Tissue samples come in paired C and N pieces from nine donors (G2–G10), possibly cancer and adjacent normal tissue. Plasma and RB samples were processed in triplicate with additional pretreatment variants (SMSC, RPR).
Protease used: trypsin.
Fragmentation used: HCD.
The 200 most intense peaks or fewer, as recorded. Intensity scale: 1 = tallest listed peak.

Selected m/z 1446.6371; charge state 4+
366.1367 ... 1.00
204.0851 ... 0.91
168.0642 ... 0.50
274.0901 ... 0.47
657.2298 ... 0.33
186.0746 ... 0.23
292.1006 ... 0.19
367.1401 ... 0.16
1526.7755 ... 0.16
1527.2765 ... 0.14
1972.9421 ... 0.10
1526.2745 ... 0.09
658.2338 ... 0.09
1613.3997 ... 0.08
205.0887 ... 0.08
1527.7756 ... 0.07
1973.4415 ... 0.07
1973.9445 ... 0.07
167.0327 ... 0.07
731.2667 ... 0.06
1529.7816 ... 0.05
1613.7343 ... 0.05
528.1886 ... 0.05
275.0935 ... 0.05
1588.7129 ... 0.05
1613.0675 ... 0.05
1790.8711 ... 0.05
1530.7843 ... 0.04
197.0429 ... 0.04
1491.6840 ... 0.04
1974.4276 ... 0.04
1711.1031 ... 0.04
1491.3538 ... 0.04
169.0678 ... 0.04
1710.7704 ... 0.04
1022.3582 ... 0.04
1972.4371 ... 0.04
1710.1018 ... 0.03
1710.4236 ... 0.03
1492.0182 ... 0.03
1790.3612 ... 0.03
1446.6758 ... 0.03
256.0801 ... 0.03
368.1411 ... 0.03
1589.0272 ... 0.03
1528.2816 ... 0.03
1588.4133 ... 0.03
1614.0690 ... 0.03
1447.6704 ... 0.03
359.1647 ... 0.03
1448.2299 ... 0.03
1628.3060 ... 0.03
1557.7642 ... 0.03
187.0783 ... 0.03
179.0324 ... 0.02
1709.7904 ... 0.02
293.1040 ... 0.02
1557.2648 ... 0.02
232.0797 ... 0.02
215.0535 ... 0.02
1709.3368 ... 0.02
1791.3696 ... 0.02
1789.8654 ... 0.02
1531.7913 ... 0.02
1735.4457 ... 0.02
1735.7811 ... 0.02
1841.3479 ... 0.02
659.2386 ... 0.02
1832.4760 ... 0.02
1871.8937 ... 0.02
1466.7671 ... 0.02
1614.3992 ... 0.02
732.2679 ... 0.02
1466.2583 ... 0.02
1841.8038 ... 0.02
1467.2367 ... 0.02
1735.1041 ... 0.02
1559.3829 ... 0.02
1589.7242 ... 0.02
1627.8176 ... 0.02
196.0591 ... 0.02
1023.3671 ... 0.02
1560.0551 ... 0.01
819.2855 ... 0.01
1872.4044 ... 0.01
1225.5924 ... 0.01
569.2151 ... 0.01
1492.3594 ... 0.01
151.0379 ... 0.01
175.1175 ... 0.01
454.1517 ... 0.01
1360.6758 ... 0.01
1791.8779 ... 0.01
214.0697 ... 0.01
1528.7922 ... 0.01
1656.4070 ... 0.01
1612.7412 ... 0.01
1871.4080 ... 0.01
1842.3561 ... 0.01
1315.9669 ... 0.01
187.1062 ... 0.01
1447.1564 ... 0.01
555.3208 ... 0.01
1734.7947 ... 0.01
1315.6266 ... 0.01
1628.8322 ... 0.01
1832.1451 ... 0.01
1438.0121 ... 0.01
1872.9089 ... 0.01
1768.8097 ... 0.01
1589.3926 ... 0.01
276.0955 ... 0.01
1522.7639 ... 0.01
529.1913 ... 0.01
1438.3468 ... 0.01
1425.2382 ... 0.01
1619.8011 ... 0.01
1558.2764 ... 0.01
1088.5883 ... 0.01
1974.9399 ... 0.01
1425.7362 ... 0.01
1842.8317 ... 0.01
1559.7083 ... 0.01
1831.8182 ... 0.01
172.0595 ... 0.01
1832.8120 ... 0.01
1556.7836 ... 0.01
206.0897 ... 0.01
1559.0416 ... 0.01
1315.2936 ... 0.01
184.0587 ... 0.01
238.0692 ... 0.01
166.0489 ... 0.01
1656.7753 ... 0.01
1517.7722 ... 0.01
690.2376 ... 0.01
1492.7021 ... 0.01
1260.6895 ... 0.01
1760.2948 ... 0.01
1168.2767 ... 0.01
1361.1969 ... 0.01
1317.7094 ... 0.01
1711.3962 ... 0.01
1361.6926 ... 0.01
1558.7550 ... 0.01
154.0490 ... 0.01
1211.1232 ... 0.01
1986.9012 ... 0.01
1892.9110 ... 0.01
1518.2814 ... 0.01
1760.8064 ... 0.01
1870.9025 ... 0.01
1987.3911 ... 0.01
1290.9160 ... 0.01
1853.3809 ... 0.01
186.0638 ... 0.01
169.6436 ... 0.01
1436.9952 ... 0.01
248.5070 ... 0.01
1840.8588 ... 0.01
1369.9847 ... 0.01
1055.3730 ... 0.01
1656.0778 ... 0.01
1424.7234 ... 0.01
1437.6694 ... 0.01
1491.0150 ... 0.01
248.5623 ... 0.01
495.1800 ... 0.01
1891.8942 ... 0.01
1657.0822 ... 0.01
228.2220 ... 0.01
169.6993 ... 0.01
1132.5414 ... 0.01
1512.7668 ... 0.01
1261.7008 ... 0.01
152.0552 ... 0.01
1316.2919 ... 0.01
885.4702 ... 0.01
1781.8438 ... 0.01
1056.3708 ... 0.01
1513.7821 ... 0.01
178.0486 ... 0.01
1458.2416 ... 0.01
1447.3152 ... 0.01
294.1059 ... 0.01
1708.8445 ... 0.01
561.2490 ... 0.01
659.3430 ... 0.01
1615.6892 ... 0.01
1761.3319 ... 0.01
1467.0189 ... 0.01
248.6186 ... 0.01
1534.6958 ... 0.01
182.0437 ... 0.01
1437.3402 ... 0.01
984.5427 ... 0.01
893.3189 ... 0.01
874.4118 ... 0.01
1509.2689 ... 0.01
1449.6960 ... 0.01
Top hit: none found